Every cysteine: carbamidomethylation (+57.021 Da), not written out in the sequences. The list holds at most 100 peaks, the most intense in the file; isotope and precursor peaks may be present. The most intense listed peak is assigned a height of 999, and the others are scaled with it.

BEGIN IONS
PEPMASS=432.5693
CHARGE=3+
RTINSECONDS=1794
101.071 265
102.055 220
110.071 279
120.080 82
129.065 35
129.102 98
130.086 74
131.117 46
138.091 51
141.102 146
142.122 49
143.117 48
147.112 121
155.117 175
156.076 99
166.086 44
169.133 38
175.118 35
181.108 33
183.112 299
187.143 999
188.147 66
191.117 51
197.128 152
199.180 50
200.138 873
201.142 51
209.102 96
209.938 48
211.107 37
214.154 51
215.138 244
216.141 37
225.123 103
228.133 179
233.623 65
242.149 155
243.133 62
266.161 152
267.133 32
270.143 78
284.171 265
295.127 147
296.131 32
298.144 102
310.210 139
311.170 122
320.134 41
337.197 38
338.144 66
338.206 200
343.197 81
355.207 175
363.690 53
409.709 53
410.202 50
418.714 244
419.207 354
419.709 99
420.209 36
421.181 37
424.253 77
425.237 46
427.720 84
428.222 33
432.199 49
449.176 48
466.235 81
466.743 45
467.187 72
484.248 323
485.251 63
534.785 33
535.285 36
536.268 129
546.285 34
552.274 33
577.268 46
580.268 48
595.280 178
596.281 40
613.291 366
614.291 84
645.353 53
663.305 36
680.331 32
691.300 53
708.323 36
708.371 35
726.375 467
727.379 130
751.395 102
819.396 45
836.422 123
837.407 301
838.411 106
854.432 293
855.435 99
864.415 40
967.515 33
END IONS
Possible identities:
  NLTIQLEEAHK (confidence 99%)
Modified residues: none | Elemental formula: C56H94N16O19 | Calculated monoisotopic mass: 1294.6881 Da | Precursor mass error: -1.6 ppm | Explained intensity: 76% | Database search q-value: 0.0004 | Neutral mass: 1294.686 Da
Identified fragments:
mz,ion
187.143,LT-CO internal
200.138,a2
726.375,y6
613.291,y5
419.207,y7-NH3++
484.248,y4
837.407,y7-NH3
854.432,y7
110.071,imm(H)
284.171,y2
101.071,imm(Q)
418.714,y7-H2O++
215.138,LT internal
102.055,imm(E)
228.133,b2
595.280,y5-H2O
355.207,y3
242.149,IQ internal
197.128,LT-H2O internal
266.161,y2-H2O
727.379,y6 isotope
836.422,y7-H2O
311.170,b3-H2O
147.112,y1
838.411,y7-NH3 isotope
225.123,LE-H2O internal
298.144,y5-H2O++
419.709,y7-NH3++ isotope
855.435,y7 isotope
129.102,y1-H2O
209.102,AH internal
614.291,y5 isotope
427.720,y7++
343.197,TIQ internal
466.235,y4-H2O
424.253,b4-H2O
130.086,y1-NH3
467.187,EEAH internal
338.144,EAH internal
188.147,LT-CO internal isotope
233.623,y4-H2O++
485.251,y4 isotope
243.133,LE internal
363.690,y6++
214.154,IQ-CO internal
201.142,a2 isotope
425.237,b4-NH3
320.134,EAH-H2O internal
596.281,y5-H2O isotope
337.197,y3-H2O
216.141,LT internal isotope
211.107,b2-NH3
420.209,y7-NH3++ 2nd isotope
535.285,y9++ isotope
708.371,y6-H2O
428.222,y7++ isotope
967.515,y8
181.108,AH-CO internal
534.785,y9++

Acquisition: The sample comes from Actinia fragacea. Recorded for this sample: extract: SDT buffer protein extract, trypsin digest. Cleaved with trypsin. The fragmentation method was HCD, and the measurements were made on Q Exactive HF.